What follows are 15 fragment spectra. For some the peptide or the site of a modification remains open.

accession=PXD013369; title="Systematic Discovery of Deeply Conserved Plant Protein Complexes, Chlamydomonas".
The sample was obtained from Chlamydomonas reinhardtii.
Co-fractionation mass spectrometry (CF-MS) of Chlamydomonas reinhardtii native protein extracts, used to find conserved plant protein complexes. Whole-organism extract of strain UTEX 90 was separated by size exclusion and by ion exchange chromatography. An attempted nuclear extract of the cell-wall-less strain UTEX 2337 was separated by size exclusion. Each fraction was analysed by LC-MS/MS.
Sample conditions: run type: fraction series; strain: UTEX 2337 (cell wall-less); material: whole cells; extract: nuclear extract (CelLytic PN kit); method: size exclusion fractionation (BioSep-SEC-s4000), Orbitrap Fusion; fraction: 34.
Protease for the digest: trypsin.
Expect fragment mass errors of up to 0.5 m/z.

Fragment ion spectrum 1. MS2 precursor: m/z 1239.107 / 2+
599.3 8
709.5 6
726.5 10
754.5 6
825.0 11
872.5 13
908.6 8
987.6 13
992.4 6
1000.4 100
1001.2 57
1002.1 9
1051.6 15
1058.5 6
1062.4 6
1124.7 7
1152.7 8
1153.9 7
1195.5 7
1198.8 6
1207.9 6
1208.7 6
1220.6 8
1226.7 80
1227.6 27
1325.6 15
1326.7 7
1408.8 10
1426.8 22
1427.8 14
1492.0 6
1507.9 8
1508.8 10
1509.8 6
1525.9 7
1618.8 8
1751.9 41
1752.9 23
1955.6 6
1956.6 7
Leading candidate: VAAGADQLPEVTVPAAN(+0.98)GSEPQQAR 90%
Intensity explained: 59%
Peak labels: y_5 = 599.3 | y_8 = 872.5 | y_9 = 987.6 | y_10 = 1058.5 | y_12 = 1226.7 | y_13 = 1325.6 | y_14 = 1426.8 | y_15 = 1525.9 | y_17 = 1751.9 | b_8 = 726.5 | b_11 = 1051.6 | b_12 = 1152.7 | y_12-H2O = 1208.7 | y_14-H2O = 1408.8 | y_15-H2O = 1507.9 | y_15-NH3 = 1508.8 | y_15-H2O^2+ = 754.5 | b_8-NH3 = 709.5 | a_12 = 1124.7 | y_12 13C = 1227.6 | y_13 13C = 1326.7 | y_14 13C = 1427.8 | y_15-NH3 13C = 1509.8 | y_17 13C = 1752.9

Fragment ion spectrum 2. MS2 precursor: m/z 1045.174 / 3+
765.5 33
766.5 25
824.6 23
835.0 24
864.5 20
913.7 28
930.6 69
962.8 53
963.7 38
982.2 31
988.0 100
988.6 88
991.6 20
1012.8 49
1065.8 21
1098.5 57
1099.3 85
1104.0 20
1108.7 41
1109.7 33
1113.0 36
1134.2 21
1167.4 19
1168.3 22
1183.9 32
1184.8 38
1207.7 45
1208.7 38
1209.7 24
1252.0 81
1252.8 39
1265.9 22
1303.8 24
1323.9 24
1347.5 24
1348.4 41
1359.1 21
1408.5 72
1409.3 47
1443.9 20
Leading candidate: GLPQMGTLGAGN(+0.98)HYAEVQVVDEVYDAVAAR picked at isotope +2 55%; or GLPQMGTLGAGNHYAEVQ(+0.98)VVDEVYDAVAAR picked at isotope +2 5%
Peak labels (best match): y_7 = 765.5 | y_8 = 864.5 | y_10 = 1108.7 | y_11 = 1207.7 | y_20^2+ = 1104.0 | y_28^3+ = 988.0 | b_12 = 1098.5 | b_18^2+ = 913.7 | b_20^2+ = 1012.8 | b_26^2+ = 1359.1 | b_27^2+ = 1408.5 | b_28^2+ = 1443.9 | b_24^2+ or y_24-H2O^2+ = 1265.9 | y_10 13C = 1109.7 | y_11 13C = 1208.7

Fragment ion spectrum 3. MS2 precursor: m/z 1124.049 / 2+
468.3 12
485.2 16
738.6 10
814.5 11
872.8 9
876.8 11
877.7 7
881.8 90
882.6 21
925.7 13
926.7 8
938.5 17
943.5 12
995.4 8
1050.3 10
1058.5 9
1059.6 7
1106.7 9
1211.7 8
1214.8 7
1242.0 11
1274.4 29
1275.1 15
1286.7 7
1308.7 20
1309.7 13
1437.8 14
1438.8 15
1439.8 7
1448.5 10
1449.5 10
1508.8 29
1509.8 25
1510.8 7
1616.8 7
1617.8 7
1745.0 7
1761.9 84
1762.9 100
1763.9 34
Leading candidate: SGLNIPGVAESYDEGGNLINAR picked at isotope +1 90%
Intensity explained: 68%
Peak labels: y_8 = 814.5 | y_9 = 943.5 | y_10 = 1058.5 | y_12 = 1308.7 | y_13 = 1437.8 | y_14 = 1508.8 | y_17 = 1761.9 | y_17^2+ = 881.8 | y_19^2+ = 995.4 | b_5 = 485.2 | b_8 = 738.6 | b_10 = 938.5 | y_17-NH3 = 1745.0 | b_5-NH3 = 468.3 | b_13-NH3 = 1286.7 | y_10 13C = 1059.6 | y_12 13C = 1309.7 | y_13 13C = 1438.8 | y_14 13C = 1509.8 | y_17 13C = 1762.9

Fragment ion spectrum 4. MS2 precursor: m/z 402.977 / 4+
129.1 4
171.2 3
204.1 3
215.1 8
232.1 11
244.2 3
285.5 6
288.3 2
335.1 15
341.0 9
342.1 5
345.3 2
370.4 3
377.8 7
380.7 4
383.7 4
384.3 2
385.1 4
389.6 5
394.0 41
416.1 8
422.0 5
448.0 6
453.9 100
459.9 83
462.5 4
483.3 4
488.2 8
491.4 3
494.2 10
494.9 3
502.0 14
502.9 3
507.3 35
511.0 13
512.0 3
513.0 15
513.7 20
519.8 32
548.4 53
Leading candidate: AC(+57.02)LDKPVKIEVAHK picked at isotope +1 98%
Intensity explained: 42%
Peak labels: y_4 = 453.9 | y_9^2+ = 511.0 | y_9^3+ = 341.0 | b_2 = 232.1 | b_4 = 459.9 | b_9^2+ = 513.7

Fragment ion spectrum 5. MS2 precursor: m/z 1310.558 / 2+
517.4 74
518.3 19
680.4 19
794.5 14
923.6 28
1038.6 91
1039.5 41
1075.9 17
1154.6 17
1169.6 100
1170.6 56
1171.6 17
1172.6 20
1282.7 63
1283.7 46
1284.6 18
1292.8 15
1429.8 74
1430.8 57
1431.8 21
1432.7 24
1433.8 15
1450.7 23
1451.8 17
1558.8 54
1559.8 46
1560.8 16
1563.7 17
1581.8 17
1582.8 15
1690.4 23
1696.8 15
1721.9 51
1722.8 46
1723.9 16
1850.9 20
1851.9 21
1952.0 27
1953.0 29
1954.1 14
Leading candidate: GATTSSYTEYEFLMDENYPLC(+57.02)K picked at isotope +1 99%
Intensity explained: 87%
Peak labels: y_4 = 517.4 | y_5 = 680.4 | y_6 = 794.5 | y_7 = 923.6 | y_8 = 1038.6 | y_9 = 1169.6 | y_10 = 1282.7 | y_11 = 1429.8 | y_12 = 1558.8 | y_13 = 1721.9 | y_14 = 1850.9 | y_15 = 1952.0 | b_13 = 1450.7 | b_14 = 1581.8 | b_15 = 1696.8 | b_11-H2O = 1172.6 | b_13-H2O = 1432.7 | b_14-H2O = 1563.7 | y_4 13C = 518.3 | y_8 13C = 1039.5 | y_9 13C = 1170.6 | y_10 13C = 1283.7 | y_11 13C = 1430.8 | b_13-H2O 13C = 1433.8 | b_13 13C = 1451.8 | y_12 13C = 1559.8 | b_14 13C = 1582.8 | y_13 13C = 1722.8 | y_14 13C = 1851.9 | y_15 13C = 1953.0

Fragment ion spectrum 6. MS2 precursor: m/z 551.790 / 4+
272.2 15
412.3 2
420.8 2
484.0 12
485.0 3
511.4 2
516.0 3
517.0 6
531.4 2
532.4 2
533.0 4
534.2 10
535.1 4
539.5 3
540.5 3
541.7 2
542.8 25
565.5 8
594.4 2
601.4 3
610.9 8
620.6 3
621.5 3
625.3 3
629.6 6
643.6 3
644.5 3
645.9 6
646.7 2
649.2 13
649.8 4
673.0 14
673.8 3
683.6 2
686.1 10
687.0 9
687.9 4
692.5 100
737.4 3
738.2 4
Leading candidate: KEDLDKESQYPNLLRPTR picked at isotope +2 99%
Intensity explained: 48%
Peak labels: y_8^2+ = 484.0 | y_9^2+ = 565.5 | y_11^2+ = 673.0 | y_16^3+ = 649.2 | y_17^3+ = 692.5 | b_5 = 601.4

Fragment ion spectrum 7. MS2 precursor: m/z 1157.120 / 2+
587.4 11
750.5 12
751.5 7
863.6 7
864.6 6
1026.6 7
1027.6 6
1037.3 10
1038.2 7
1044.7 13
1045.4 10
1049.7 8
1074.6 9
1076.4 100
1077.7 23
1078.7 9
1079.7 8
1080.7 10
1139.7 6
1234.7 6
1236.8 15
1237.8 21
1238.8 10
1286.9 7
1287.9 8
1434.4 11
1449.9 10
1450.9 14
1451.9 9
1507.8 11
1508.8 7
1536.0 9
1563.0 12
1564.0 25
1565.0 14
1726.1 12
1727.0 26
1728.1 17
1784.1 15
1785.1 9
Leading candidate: ARLPYTVFQPLYIYGPNTAK picked at isotope +1 90%
Intensity explained: 20%
Peak labels: y_6 = 587.4 | y_7 = 750.5 | y_8 = 863.6 | y_9 = 1026.6 | y_10 = 1139.7 | y_11 = 1236.8 | b_11 = 1286.9 | b_12 = 1449.9 | b_13 = 1563.0 | b_14 = 1726.1 | y_7 13C = 751.5

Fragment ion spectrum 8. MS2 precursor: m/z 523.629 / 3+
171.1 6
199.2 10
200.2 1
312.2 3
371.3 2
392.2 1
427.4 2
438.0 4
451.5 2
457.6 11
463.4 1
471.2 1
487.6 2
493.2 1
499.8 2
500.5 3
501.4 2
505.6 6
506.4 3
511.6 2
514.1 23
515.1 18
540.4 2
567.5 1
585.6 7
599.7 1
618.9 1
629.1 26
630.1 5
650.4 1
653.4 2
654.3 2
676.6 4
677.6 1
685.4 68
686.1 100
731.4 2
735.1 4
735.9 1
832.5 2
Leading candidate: VVLSEDAAGQKVPVR picked at isotope +1 99%
Intensity explained: 40%
Peak labels: y_11^2+ = 585.6 | y_12^2+ = 629.1 | y_13^2+ = 685.4 | y_13^3+ = 457.6 | y_14^2+ = 735.1 | b_2 = 199.2 | b_3 = 312.2 | a_2 = 171.1

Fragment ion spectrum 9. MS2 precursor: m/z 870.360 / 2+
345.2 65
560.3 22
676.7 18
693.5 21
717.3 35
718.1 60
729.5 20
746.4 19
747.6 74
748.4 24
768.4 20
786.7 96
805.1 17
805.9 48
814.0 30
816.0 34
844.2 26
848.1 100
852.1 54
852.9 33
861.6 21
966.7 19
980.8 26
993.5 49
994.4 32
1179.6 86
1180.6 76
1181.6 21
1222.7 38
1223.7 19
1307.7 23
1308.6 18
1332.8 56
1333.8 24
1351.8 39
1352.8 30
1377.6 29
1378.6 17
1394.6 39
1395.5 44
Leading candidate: MNWQWDDETGMPTK picked at isotope +1 90%
Intensity explained: 39%
Peak labels: y_3 = 345.2 | y_9 = 993.5 | y_10 = 1179.6 | y_11 = 1307.7 | y_12^2+ = 747.6 | b_4 = 560.3 | b_5 = 746.4 | b_11 = 1394.6 | b_5-NH3 = 729.5 | b_6-NH3 = 844.2 | b_11-NH3 = 1377.6 | y_9 13C = 994.4 | y_10 13C = 1180.6 | y_11 13C = 1308.6 | b_11-NH3 13C = 1378.6

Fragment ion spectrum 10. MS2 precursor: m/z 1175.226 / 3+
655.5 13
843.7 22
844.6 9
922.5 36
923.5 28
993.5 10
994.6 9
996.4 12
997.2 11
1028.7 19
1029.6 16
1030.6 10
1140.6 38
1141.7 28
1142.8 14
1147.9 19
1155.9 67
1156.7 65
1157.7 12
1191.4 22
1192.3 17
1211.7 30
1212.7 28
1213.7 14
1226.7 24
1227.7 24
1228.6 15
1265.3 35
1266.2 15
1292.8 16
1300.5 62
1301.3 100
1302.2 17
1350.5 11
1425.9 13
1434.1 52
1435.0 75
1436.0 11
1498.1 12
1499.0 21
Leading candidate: GESGPVQPAVAFAPN(+0.98)GTAAQNTGGDPTPNC(+57.02)ATGPAIK picked at isotope +2 40%; or GESGPVQPAVAFAPNGTAAQNTGGDPTPN(+0.98)C(+57.02)ATGPAIK picked at isotope +2 15%; or GESGPVQPAVAFAPNGTAAQNTGGDPTPNC(+57.02)ATGPAIK picked at isotope +3 15%; or GESGPVQPAVAFAPNGTAAQN(+0.98)TGGDPTPNC(+57.02)ATGPAIK picked at isotope +2 10%
The extra dalton could be deamidation or an isotope peak.
Peak labels (best match): y_10 = 1028.7 | y_12 = 1226.7 | y_24^2+ = 1155.9 | y_26^2+ = 1265.3 | y_27^2+ = 1300.5 | y_28^2+ = 1350.5 | y_30^2+ = 1434.1 | y_31^2+ = 1498.1 | b_7 = 655.5 | b_10 = 922.5 | b_11 = 993.5 | b_12 = 1140.6 | b_13 = 1211.7 | y_10 13C = 1029.6 | b_12 13C = 1141.7 | b_13 13C = 1212.7

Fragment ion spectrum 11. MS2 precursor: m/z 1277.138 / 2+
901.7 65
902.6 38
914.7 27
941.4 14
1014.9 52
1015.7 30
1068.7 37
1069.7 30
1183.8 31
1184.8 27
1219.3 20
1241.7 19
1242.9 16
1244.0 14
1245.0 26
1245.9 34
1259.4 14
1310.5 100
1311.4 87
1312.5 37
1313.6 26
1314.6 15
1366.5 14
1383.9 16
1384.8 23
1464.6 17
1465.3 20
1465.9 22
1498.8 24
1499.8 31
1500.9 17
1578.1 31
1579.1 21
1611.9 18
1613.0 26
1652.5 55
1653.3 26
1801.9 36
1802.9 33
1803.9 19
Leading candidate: IVSAAEAAEVLDAEDGPQQIAAEVR picked at isotope +1 90%
Intensity explained: 19%
Peak labels: y_8 = 914.7 | y_10 = 1068.7 | y_11 = 1183.8 | y_13 = 1383.9 | y_14 = 1498.8 | y_15 = 1611.9 | b_10 = 941.4 | y_10 13C = 1069.7 | y_11 13C = 1184.8

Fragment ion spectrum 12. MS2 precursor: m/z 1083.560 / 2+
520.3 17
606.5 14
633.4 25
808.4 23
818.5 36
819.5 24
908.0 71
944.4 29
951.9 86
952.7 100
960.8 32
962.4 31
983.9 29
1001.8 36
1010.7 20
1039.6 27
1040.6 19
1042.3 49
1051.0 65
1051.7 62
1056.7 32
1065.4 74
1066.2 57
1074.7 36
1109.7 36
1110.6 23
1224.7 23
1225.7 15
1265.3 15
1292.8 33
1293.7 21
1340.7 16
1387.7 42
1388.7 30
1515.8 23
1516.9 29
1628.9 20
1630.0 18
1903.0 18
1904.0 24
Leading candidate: QASHLLKYDSTLGTFAADVK picked at isotope +1 90%
Intensity explained: 36%
Peak labels: y_8 = 808.4 | y_11 = 1109.7 | y_12 = 1224.7 | y_13 = 1387.7 | y_15 = 1628.9 | y_18^2+ = 983.9 | b_9 = 1056.7 | b_18^2+ = 960.8 | b_5-NH3 = 520.3 | b_9-NH3 = 1039.6 | b_12-NH3 = 1340.7 | b_18-NH3 = 1903.0 | b_6-NH3 or y_6-NH3 = 633.4 | y_14 or b_14 = 1515.8 | b_9-NH3 13C = 1040.6 | y_11 13C = 1110.6 | y_12 13C = 1225.7 | y_13 13C = 1388.7 | y_15 13C = 1630.0 | b_18-NH3 13C = 1904.0

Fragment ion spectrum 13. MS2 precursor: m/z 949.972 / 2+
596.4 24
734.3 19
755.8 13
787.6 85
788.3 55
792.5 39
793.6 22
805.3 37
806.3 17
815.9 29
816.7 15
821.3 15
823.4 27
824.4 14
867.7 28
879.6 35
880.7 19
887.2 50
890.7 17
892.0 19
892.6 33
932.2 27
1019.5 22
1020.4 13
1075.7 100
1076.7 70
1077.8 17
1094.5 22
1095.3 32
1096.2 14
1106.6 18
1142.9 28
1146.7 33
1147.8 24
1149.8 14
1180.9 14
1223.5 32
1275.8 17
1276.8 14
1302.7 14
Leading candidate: EGASFMEAPVSPVGPVRAP picked at isotope +1 90%
Intensity explained: 54%
Peak labels: y_6 = 596.4 | y_8 = 792.5 | y_9 = 879.6 | y_11 = 1075.7 | y_12 = 1146.7 | y_13 = 1275.8 | y_16^2+ = 821.3 | b_8 = 823.4 | b_10 = 1019.5 | b_11 = 1106.6 | b_13 = 1302.7 | b_18^2+ = 892.0 | b_7-H2O = 734.3 | b_8-H2O = 805.3 | y_8 13C = 793.6 | b_8-H2O 13C = 806.3 | b_8 13C = 824.4 | y_9 13C = 880.7 | b_10 13C = 1020.4 | y_11 13C = 1076.7 | y_12 13C = 1147.8 | y_13 13C = 1276.8

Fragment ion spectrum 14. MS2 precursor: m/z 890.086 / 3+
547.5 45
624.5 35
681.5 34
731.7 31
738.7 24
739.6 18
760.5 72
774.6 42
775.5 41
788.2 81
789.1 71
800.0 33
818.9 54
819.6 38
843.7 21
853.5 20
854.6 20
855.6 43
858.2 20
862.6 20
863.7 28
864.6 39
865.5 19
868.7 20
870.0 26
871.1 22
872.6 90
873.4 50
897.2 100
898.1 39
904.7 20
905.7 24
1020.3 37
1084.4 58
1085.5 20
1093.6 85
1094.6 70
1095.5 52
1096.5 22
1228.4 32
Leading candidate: no confident match

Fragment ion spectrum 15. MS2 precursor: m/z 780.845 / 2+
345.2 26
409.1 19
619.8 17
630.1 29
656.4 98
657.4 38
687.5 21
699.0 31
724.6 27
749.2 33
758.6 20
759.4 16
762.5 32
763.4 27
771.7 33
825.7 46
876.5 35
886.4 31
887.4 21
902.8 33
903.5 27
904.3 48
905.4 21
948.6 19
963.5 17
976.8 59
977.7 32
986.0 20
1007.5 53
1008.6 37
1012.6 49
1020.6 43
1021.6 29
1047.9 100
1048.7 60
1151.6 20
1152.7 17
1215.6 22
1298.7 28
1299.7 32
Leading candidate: TC(+57.02)FMGSGYPVDPTK picked at isotope +1 99%
Intensity explained: 40%
Peak labels: y_3 = 345.2 | y_6 = 656.4 | y_8 = 876.5 | y_9 = 963.5 | y_10 = 1020.6 | y_11 = 1151.6 | y_12 = 1298.7 | b_3 = 409.1 | b_8 = 904.3 | b_11 = 1215.6 | b_8-H2O = 886.4 | p-H2O^2+ = 771.7 | y_6 13C = 657.4 | b_8-H2O 13C = 887.4 | b_8 13C = 905.4 | y_10 13C = 1021.6 | y_11 13C = 1152.7